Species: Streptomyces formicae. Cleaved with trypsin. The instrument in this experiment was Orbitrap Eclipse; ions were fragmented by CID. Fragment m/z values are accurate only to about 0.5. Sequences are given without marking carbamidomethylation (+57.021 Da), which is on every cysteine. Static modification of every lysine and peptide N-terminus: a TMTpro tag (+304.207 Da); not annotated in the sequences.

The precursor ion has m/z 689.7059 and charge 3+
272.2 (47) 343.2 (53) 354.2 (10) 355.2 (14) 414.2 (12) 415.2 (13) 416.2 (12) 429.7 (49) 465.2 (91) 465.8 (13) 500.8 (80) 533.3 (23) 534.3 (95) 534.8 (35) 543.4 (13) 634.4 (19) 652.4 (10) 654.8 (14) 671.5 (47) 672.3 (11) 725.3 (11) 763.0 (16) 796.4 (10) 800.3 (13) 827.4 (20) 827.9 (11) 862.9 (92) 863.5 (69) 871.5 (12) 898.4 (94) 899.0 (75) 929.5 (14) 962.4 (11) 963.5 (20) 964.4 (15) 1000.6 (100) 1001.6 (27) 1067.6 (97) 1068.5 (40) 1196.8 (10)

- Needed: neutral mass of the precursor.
  Subtract 1.00728 from the m/z and multiply the result by 3: 2066.096 Da.

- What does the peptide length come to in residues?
  17 amino acid residues.

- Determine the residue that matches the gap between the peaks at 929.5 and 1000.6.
  Delta = 71.1; match: alanine (A) (residue mass 71.0).

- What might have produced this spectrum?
  VEPVEAAPVAQEEAAPR
Assignment confidence: 99%

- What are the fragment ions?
  y2 (272.2), y3 (343.2), y4 (414.2), b7++ (500.8), b2 (533.3), y10++ (534.3), y5 (543.4), b10++ (634.4), b12++ (763.0), y7 (800.3), b13++ (827.4), b14++ (862.9), y8 (871.5), b15++ (898.4), b6 (929.5), b7 (1000.6), b7 iso1 (1001.6), y10 (1067.6), y10 iso1 (1068.5), b9 (1196.8)

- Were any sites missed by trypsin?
  The peptide contains none.